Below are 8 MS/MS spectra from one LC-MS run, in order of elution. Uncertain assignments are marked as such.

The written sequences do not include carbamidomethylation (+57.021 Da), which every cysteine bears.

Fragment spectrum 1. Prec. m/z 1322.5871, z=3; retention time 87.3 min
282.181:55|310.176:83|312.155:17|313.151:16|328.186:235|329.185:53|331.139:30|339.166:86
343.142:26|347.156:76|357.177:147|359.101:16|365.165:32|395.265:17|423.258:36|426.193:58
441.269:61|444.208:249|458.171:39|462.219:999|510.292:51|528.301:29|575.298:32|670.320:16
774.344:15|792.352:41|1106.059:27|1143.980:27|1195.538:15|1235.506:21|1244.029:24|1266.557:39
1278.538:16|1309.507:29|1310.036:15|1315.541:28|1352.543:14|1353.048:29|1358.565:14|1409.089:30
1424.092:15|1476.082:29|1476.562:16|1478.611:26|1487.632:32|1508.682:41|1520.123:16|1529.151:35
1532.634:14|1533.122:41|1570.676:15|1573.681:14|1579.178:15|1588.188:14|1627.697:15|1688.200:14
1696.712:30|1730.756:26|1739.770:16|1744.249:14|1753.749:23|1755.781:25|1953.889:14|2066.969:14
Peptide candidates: {"EVVLSCPNGGSLTHTYTHIESCQCQDTVCGLPTGTS": "90%"}
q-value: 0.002
Observed mass: 3964.739 Da
Order not fixed by the main ion series: E1-V3, C6-H18, E20-D26, T27-V28, C29-G30, T33-S36
Assignments:
282.181:55 "none"|310.176:83 "b3-18"|312.155:17 "none"|313.151:16 "none"|328.186:235 "b3"|329.185:53 "none"|331.139:30 "internal-CGL"|339.166:86 "none"
343.142:26 "none"|347.156:76 "y4-18"|357.177:147 "internal-PTGT"|359.101:16 "none"|365.165:32 "y4"|395.265:17 "none"|423.258:36 "b4-18"|426.193:58 "none"
441.269:61 "b4"|444.208:249 "y5-18"|458.171:39 "none"|462.219:999 "y5"|510.292:51 "b5-18"|528.301:29 "b5"|575.298:32 "y6"|670.320:16 "b6-18"
774.344:15 "y8-18"|792.352:41 "y8"|1106.059:27 "none"|1143.980:27 "none"|1195.538:15 "none"|1235.506:21 "none"|1244.029:24 "none"|1266.557:39 "none"
1278.538:16 "none"|1309.507:29 "none"|1310.036:15 "none"|1315.541:28 "none"|1352.543:14 "none"|1353.048:29 "none"|1358.565:14 "none"|1409.089:30 "none"
1424.092:15 "none"|1476.082:29 "none"|1476.562:16 "none"|1478.611:26 "b26-18^2"|1487.632:32 "b26^2"|1508.682:41 "none"|1520.123:16 "none"|1529.151:35 "b27-18^2"
1532.634:14 "none"|1533.122:41 "none"|1570.676:15 "none"|1573.681:14 "none"|1579.178:15 "b28-17^2"|1588.188:14 "none"|1627.697:15 "none"|1688.200:14 "none"
1696.712:30 "none"|1730.756:26 "none"|1739.770:16 "none"|1744.249:14 "b31-17^2"|1753.749:23 "none"|1755.781:25 "none"|1953.889:14 "b18"|2066.969:14 "b19"

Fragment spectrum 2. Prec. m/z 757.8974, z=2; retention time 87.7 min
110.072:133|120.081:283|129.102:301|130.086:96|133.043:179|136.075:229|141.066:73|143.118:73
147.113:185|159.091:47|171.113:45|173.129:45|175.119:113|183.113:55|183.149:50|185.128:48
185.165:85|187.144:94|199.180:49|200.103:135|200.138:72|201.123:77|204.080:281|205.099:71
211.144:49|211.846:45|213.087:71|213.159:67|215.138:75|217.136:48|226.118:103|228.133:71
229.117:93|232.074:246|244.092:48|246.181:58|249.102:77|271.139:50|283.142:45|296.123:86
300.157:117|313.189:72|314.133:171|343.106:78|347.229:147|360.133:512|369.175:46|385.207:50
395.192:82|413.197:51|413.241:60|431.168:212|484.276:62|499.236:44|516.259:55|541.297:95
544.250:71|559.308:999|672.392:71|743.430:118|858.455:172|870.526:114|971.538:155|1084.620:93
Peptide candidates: {"CAQALIDAIPESVK": "99%"}
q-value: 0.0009
Observed mass: 1513.780 Da
Order not fixed by the main ion series: C1-A2, P10-S12
Assignments:
110.072:133 "none"|120.081:283 "none"|129.102:301 "y1-18"|130.086:96 "y1-17"|133.043:179 "a1"|136.075:229 "none"|141.066:73 "none"|143.118:73 "none"
147.113:185 "y1"|159.091:47 "none"|171.113:45 "none"|173.129:45 "none"|175.119:113 "none"|183.113:55 "none"|183.149:50 "internal-IP-28"|185.128:48 "internal-AL"
185.165:85 "none"|187.144:94 "none"|199.180:49 "none"|200.103:135 "internal-AQ"|200.138:72 "none"|201.123:77 "internal-ID-28"|204.080:281 "a2"|205.099:71 "none"
211.144:49 "internal-IP"|211.846:45 "none"|213.087:71 "none"|213.159:67 "none"|215.138:75 "none"|217.136:48 "none"|226.118:103 "none"|228.133:71 "none"
229.117:93 "internal-ID"|232.074:246 "b2"|244.092:48 "none"|246.181:58 "y2"|249.102:77 "none"|271.139:50 "internal-AQA"|283.142:45 "none"|296.123:86 "internal-PES-18"
300.157:117 "internal-IDA"|313.189:72 "internal-QAL"|314.133:171 "internal-PES"|343.106:78 "b3-17"|347.229:147 "none"|360.133:512 "b3"|369.175:46 "none"|385.207:50 "none"
395.192:82 "none"|413.197:51 "none"|413.241:60 "internal-ALID"|431.168:212 "b4"|484.276:62 "none"|499.236:44 "none"|516.259:55 "a5"|541.297:95 "y5-18"
544.250:71 "b5"|559.308:999 "y5"|672.392:71 "y6"|743.430:118 "y7"|858.455:172 "y8"|870.526:114 "none"|971.538:155 "y9"|1084.620:93 "y10"

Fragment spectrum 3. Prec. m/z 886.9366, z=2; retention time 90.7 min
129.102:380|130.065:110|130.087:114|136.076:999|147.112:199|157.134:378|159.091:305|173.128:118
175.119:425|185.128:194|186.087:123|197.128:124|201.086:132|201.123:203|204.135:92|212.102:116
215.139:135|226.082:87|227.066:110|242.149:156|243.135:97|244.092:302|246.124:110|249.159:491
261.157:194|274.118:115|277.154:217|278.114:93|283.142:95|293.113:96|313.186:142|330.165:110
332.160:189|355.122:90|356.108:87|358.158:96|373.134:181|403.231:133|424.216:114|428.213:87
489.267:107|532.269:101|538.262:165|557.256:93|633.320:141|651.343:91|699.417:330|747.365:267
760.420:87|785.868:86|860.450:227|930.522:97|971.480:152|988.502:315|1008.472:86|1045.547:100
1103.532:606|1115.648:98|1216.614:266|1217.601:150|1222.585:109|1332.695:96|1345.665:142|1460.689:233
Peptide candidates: {"YLSWTLDNQINYNK selected as M+1": "95%"}
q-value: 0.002
Observed mass: 1771.859 Da (M+1 peak)
Order not fixed by the main ion series: Y1-L2, S3-W4, T5-L6, D7-Q9
Assignments:
129.102:380 "y1-18"|130.065:110 "none"|130.087:114 "y1-17"|136.076:999 "Imm-Y"|147.112:199 "y1"|157.134:378 "none"|159.091:305 "Imm-W"|173.128:118 "none"
175.119:425 "none"|185.128:194 "none"|186.087:123 "none"|197.128:124 "none"|201.086:132 "none"|201.123:203 "none"|204.135:92 "none"|212.102:116 "none"
215.139:135 "none"|226.082:87 "none"|227.066:110 "none"|242.149:156 "none"|243.135:97 "none"|244.092:302 "none"|246.124:110 "none"|249.159:491 "a2"
261.157:194 "y2"|274.118:115 "none"|277.154:217 "b2"|278.114:93 "none"|283.142:95 "none"|293.113:96 "none"|313.186:142 "none"|330.165:110 "internal-TLD"
332.160:189 "none"|355.122:90 "none"|356.108:87 "none"|358.158:96 "none"|373.134:181 "none"|403.231:133 "none"|424.216:114 "y3"|428.213:87 "none"
489.267:107 "none"|532.269:101 "none"|538.262:165 "y4"|557.256:93 "none"|633.320:141 "none"|651.343:91 "y5"|699.417:330 "none"|747.365:267 "none"
760.420:87 "none"|785.868:86 "none"|860.450:227 "none"|930.522:97 "none"|971.480:152 "none"|988.502:315 "none"|1008.472:86 "y8"|1045.547:100 "none"
1103.532:606 "none"|1115.648:98 "none"|1216.614:266 "none"|1217.601:150 "none"|1222.585:109 "y10"|1332.695:96 "none"|1345.665:142 "none"|1460.689:233 "none"

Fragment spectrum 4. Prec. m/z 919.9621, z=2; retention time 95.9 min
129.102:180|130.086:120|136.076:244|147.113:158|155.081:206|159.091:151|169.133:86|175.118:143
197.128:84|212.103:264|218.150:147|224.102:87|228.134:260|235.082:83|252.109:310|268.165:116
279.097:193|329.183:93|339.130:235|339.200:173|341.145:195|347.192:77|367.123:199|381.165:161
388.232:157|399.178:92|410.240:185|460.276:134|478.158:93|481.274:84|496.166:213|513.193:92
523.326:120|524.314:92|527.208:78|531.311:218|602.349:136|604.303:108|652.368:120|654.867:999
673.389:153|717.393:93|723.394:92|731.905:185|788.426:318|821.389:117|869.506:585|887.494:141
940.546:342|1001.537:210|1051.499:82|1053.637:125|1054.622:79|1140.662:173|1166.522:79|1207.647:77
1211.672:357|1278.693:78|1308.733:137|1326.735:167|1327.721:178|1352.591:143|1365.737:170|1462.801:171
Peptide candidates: {"N(+0.98)GPNEGESLAPVAAALEAK": "80%", "NGPN(+0.98)EGESLAPVAAALEAK": "10%"}
Observed mass: 1837.910 Da
Assignments, assuming the first:
129.102:180 "y1-18"|130.086:120 "y1-17"|136.076:244 "none"|147.113:158 "y1"|155.081:206 "none"|159.091:151 "none"|169.133:86 "none"|175.118:143 "none"
197.128:84 "none"|212.103:264 "none"|218.150:147 "y2"|224.102:87 "none"|228.134:260 "none"|235.082:83 "none"|252.109:310 "none"|268.165:116 "internal-APV"
279.097:193 "none"|329.183:93 "y3-18"|339.130:235 "none"|339.200:173 "internal-APVA"|341.145:195 "internal-PNE"|347.192:77 "y3"|367.123:199 "b4-17"|381.165:161 "none"
388.232:157 "none"|399.178:92 "none"|410.240:185 "internal-PVAAA"|460.276:134 "y4"|478.158:93 "none"|481.274:84 "none"|496.166:213 "b5-17"|513.193:92 "b5"
523.326:120 "internal-PVAAAL"|524.314:92 "none"|527.208:78 "internal-PNEGE"|531.311:218 "y5"|602.349:136 "y6"|604.303:108 "none"|652.368:120 "none"|654.867:999 "y14-18^2"
673.389:153 "y7"|717.393:93 "none"|723.394:92 "none"|731.905:185 "none"|788.426:318 "none"|821.389:117 "none"|869.506:585 "y9"|887.494:141 "none"
940.546:342 "y10"|1001.537:210 "none"|1051.499:82 "none"|1053.637:125 "y11"|1054.622:79 "none"|1140.662:173 "y12"|1166.522:79 "b12"|1207.647:77 "none"
1211.672:357 "none"|1278.693:78 "none"|1308.733:137 "none"|1326.735:167 "y14"|1327.721:178 "none"|1352.591:143 "none"|1365.737:170 "none"|1462.801:171 "none"

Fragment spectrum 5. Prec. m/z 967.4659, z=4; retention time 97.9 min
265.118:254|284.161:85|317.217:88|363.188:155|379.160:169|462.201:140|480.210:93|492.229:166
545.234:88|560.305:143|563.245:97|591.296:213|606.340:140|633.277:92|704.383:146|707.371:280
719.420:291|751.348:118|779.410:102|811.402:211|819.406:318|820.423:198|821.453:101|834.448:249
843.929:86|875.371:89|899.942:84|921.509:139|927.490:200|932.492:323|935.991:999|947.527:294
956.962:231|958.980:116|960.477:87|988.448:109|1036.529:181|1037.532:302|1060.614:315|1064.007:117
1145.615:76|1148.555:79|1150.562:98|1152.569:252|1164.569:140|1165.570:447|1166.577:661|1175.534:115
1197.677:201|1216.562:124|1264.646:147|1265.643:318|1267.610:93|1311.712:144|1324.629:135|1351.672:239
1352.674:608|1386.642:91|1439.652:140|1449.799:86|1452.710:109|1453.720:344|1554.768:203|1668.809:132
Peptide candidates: {"ISTNPGASTSHSINRPTYSLQDVDGDGYLDIVESEK selected as M+1": "90%"}
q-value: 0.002
Observed mass: 3865.834 Da (M+1 peak)
Order not fixed by the main ion series: I1-D22, G27-Y28, S34-K36
Assignments:
265.118:254 "none"|284.161:85 "b3-18"|317.217:88 "none"|363.188:155 "y3"|379.160:169 "none"|462.201:140 "none"|480.210:93 "none"|492.229:166 "y4"
545.234:88 "none"|560.305:143 "none"|563.245:97 "none"|591.296:213 "y5"|606.340:140 "none"|633.277:92 "none"|704.383:146 "y6"|707.371:280 "none"
719.420:291 "none"|751.348:118 "none"|779.410:102 "none"|811.402:211 "b9-18"|819.406:318 "y7"|820.423:198 "none"|821.453:101 "none"|834.448:249 "none"
843.929:86 "none"|875.371:89 "none"|899.942:84 "none"|921.509:139 "none"|927.490:200 "none"|932.492:323 "y8"|935.991:999 "none"|947.527:294 "none"
956.962:231 "none"|958.980:116 "none"|960.477:87 "none"|988.448:109 "none"|1036.529:181 "none"|1037.532:302 "none"|1060.614:315 "none"|1064.007:117 "y19-18^2"
1145.615:76 "none"|1148.555:79 "none"|1150.562:98 "none"|1152.569:252 "y10"|1164.569:140 "b22^2"|1165.570:447 "none"|1166.577:661 "none"|1175.534:115 "none"
1197.677:201 "none"|1216.562:124 "none"|1264.646:147 "none"|1265.643:318 "none"|1267.610:93 "y11"|1311.712:144 "none"|1324.629:135 "y12"|1351.672:239 "none"
1352.674:608 "none"|1386.642:91 "none"|1439.652:140 "y13"|1449.799:86 "none"|1452.710:109 "none"|1453.720:344 "none"|1554.768:203 "none"|1668.809:132 "none"

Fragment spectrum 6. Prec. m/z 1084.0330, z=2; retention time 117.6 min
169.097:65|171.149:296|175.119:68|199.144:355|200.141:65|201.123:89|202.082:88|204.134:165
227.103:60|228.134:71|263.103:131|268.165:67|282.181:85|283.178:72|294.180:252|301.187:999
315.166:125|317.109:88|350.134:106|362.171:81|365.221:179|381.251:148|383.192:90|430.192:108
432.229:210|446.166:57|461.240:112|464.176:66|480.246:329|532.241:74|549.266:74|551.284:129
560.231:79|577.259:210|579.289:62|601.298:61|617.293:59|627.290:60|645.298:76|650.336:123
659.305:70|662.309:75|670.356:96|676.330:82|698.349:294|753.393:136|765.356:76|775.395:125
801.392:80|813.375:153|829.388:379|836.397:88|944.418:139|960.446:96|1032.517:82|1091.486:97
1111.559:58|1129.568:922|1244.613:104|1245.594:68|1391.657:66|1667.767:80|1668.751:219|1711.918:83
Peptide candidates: {"VVFDSNLFDPPVADAFMPGK selected as M+1": "99%"}
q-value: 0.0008
Observed mass: 2166.051 Da (M+1 peak)
Order not fixed by the main ion series: F3-D4, S5-N6, P11-V12, G19-K20
Assignments:
169.097:65 "none"|171.149:296 "a2"|175.119:68 "none"|199.144:355 "b2"|200.141:65 "internal-NL-28"|201.123:89 "none"|202.082:88 "internal-SN"|204.134:165 "y2"
227.103:60 "none"|228.134:71 "internal-NL"|263.103:131 "internal-FD"|268.165:67 "internal-PVA"|282.181:85 "none"|283.178:72 "y3-18"|294.180:252 "internal-PPV"|301.187:999 "y3"
315.166:125 "internal-SNL"|317.109:88 "internal-DSN"|350.134:106 "internal-FDS"|362.171:81 "internal-VFD"|365.221:179 "internal-PPVA"|381.251:148 "none"|383.192:90 "internal-PVAD"|430.192:108 "internal-DSNL"
432.229:210 "y4"|446.166:57 "none"|461.240:112 "b4"|464.176:66 "internal-FDSN"|480.246:329 "internal-PPVAD"|532.241:74 "none"|549.266:74 "none"|551.284:129 "internal-PPVADA"
560.231:79 "none"|577.259:210 "none"|579.289:62 "y5"|601.298:61 "internal-PVADAF"|617.293:59 "none"|627.290:60 "none"|645.298:76 "b6-17"|650.336:123 "y6"
659.305:70 "none"|662.309:75 "b6"|670.356:96 "none"|676.330:82 "none"|698.349:294 "none"|753.393:136 "none"|765.356:76 "y7"|775.395:125 "b7"
801.392:80 "y15-17^2"|813.375:153 "none"|829.388:379 "none"|836.397:88 "y8"|944.418:139 "none"|960.446:96 "none"|1032.517:82 "y10"|1091.486:97 "none"
1111.559:58 "y11-18"|1129.568:922 "y11"|1244.613:104 "y12"|1245.594:68 "none"|1391.657:66 "y13"|1667.767:80 "none"|1668.751:219 "none"|1711.918:83 "none"

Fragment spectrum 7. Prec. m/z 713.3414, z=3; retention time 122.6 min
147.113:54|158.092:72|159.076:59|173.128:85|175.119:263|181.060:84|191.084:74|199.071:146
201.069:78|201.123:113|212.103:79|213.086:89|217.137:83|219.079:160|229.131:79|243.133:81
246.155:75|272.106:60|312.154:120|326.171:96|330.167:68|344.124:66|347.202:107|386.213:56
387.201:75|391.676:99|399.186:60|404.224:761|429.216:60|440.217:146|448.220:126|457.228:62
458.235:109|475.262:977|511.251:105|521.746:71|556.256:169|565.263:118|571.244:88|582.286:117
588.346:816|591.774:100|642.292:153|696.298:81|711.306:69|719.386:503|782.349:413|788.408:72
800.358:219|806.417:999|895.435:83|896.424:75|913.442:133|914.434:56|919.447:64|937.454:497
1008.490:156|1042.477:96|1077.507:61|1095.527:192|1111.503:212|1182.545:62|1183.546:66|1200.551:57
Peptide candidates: {"MPDLNAASLESAMSMIAGTAR selected as M+1": "99%"}
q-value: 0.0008
Observed mass: 2137.002 Da (M+1 peak)
Order not fixed by the main ion series: M1-D3, L4-A6, A7-S8
Assignments:
147.113:54 "none"|158.092:72 "y1-17"|159.076:59 "internal-AS"|173.128:85 "internal-SL-28"|175.119:263 "y1"|181.060:84 "none"|191.084:74 "internal-MS-28"|199.071:146 "none"
201.069:78 "internal-MS-18"|201.123:113 "internal-SL"|212.103:79 "none"|213.086:89 "internal-PD"|217.137:83 "none"|219.079:160 "internal-MS"|229.131:79 "y2-17"|243.133:81 "internal-LE"
246.155:75 "y2"|272.106:60 "none"|312.154:120 "internal-SLE-18"|326.171:96 "internal-PDL"|330.167:68 "internal-SLE"|344.124:66 "b3"|347.202:107 "y3"|386.213:56 "y4-18"
387.201:75 "y4-17"|391.676:99 "none"|399.186:60 "none"|404.224:761 "y4"|429.216:60 "none"|440.217:146 "none"|448.220:126 "none"|457.228:62 "none"
458.235:109 "y5-17"|475.262:977 "y5"|511.251:105 "internal-PDLNA"|521.746:71 "none"|556.256:169 "none"|565.263:118 "none"|571.244:88 "none"|582.286:117 "internal-PDLNAA"
588.346:816 "y6"|591.774:100 "none"|642.292:153 "b6"|696.298:81 "b7-17"|711.306:69 "none"|719.386:503 "y7"|782.349:413 "b8-18"|788.408:72 "y8-18"
800.358:219 "b8"|806.417:999 "y8"|895.435:83 "b9-18"|896.424:75 "b9-17"|913.442:133 "b9"|914.434:56 "none"|919.447:64 "y9-18"|937.454:497 "y9"
1008.490:156 "y10"|1042.477:96 "b10"|1077.507:61 "y11-18"|1095.527:192 "y11"|1111.503:212 "b11-18"|1182.545:62 "b12-18"|1183.546:66 "b12-18 13C"|1200.551:57 "b12"

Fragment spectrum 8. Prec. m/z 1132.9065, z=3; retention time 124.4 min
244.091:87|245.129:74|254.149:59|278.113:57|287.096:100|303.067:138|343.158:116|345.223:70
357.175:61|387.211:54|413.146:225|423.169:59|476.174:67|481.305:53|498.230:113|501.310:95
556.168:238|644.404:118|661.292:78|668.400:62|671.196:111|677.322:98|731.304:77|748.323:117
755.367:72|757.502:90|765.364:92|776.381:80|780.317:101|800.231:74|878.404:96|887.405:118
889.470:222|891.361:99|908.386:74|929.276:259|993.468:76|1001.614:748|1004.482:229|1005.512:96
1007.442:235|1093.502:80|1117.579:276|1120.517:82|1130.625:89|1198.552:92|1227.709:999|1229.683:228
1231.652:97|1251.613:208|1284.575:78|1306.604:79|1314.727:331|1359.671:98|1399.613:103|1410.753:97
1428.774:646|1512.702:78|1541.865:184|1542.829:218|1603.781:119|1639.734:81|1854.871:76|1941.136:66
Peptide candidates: {"DGNYANLVQGHDNIQDVINSPEPFLSVLIGR selected as M+2": "90%"}
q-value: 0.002
Observed mass: 3395.698 Da (M+2 peak)
Order not fixed by the main ion series: D1-N3, Y4-L7, V8-D12, N13-Q15, D16-V17, P21-E22, P23-F24, S26-L28, I29-R31
Assignments:
244.091:87 "internal-QD"|245.129:74 "internal-PF"|254.149:59 "none"|278.113:57 "internal-NY"|287.096:100 "b3"|303.067:138 "none"|343.158:116 "internal-DNI"|345.223:70 "y3"
357.175:61 "internal-IQD"|387.211:54 "none"|413.146:225 "none"|423.169:59 "none"|476.174:67 "none"|481.305:53 "none"|498.230:113 "none"|501.310:95 "y9^2"
556.168:238 "none"|644.404:118 "y6"|661.292:78 "none"|668.400:62 "none"|671.196:111 "none"|677.322:98 "none"|731.304:77 "b7-17"|748.323:117 "b7"
755.367:72 "none"|757.502:90 "y7"|765.364:92 "none"|776.381:80 "none"|780.317:101 "none"|800.231:74 "none"|878.404:96 "none"|887.405:118 "none"
889.470:222 "none"|891.361:99 "none"|908.386:74 "none"|929.276:259 "none"|993.468:76 "none"|1001.614:748 "y9"|1004.482:229 "none"|1005.512:96 "none"
1007.442:235 "none"|1093.502:80 "none"|1117.579:276 "none"|1120.517:82 "none"|1130.625:89 "none"|1198.552:92 "none"|1227.709:999 "y11"|1229.683:228 "none"
1231.652:97 "none"|1251.613:208 "none"|1284.575:78 "b12"|1306.604:79 "none"|1314.727:331 "y12"|1359.671:98 "none"|1399.613:103 "none"|1410.753:97 "y13-18"
1428.774:646 "y13"|1512.702:78 "none"|1541.865:184 "y14"|1542.829:218 "none"|1603.781:119 "none"|1639.734:81 "b15"|1854.871:76 "none"|1941.136:66 "none"

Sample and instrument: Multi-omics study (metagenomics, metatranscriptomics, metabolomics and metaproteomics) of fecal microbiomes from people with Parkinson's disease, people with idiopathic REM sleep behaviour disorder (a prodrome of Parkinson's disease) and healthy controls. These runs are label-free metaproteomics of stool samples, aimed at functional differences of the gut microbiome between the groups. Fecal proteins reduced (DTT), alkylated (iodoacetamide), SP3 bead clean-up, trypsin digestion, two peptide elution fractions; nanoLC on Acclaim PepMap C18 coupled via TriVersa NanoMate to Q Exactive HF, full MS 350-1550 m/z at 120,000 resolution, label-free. Sample details: organism: human gut metagenome; material: feces. Protease used: trypsin. Instrument: Q Exactive HF.